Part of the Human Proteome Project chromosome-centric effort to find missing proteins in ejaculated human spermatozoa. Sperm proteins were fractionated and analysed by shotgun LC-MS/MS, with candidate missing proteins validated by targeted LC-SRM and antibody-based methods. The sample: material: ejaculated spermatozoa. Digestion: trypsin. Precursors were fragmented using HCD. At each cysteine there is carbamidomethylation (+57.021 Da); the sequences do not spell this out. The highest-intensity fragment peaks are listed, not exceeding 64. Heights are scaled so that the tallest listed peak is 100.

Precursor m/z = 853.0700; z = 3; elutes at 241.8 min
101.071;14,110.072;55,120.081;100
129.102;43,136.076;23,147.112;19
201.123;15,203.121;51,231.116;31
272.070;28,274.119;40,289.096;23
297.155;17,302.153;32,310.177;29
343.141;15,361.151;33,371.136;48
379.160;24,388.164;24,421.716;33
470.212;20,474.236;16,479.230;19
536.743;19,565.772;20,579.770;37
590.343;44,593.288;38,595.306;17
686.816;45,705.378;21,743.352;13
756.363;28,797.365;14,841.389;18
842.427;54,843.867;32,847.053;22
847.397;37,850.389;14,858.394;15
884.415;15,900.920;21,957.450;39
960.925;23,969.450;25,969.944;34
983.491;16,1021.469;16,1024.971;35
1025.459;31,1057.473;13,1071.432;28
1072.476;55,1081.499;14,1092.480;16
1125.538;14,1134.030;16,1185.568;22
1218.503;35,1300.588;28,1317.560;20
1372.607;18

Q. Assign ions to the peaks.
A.
120.081  immonium F
1072.476  y8
110.072  immonium H
842.427  y6
686.816  b12++
590.343  y4
129.102  y1-H2O
274.119  b3-H2O
957.450  y7
593.288  y9++
579.770  b10++
847.397  precursor-NH3+++
1024.971  y16-NH3++
969.944  y15++ isotope
361.151  b4-H2O
421.716  y6++
1300.588  y10
969.450  y15++
379.160  b4
960.925  y15-NH3++
136.076  immonium Y
1185.568  y9
847.053  precursor-H2O+++
900.920  y14++
705.378  y5
479.230  y7++
536.743  y8++
147.112  y1
841.389  b8-NH3
1372.607  b12
1021.469  b9
474.236  b5-H2O
201.123  int SI
858.394  b8
1081.499  y17-NH3++
850.389  y13++
101.071  immonium Q
743.352  b13++

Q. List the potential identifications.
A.
1. GSFSIQHTYHVDIN(+0.98)DHDWTRK (high)

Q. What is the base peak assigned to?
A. At m/z 120.081: immonium F, corresponding to the immonium ion of phenylalanine.

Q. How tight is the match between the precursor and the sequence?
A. Theoretical m/z 853.0667; mass error +3.9 ppm.

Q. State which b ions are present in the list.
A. b4, b8, b9, b10, b12 and b13.

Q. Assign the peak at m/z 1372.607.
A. The identity of the m/z 1372.607 peak is b12: the first 12 residues (GSFSIQHTYHVD), charge 1+.